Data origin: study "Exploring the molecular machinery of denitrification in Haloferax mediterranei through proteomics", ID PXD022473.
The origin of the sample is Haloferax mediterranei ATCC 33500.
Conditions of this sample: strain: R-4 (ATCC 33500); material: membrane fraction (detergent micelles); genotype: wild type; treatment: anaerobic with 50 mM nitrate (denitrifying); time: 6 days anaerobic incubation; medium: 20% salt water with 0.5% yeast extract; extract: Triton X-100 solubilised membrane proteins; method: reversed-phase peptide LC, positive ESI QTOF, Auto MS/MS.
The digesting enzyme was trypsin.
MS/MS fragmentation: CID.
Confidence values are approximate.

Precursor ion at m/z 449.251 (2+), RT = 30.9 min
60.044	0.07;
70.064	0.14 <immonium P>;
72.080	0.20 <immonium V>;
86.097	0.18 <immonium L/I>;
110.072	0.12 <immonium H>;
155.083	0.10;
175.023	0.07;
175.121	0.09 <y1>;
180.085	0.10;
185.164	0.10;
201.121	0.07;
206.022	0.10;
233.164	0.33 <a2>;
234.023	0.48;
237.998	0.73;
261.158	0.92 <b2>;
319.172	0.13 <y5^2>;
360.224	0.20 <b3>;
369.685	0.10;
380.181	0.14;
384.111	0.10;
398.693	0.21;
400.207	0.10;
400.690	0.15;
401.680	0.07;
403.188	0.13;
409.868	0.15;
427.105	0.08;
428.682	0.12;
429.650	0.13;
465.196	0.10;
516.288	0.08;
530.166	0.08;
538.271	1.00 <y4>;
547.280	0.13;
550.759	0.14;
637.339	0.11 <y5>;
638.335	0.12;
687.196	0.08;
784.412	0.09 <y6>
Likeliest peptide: LFVPEHR
P(correct): 0.80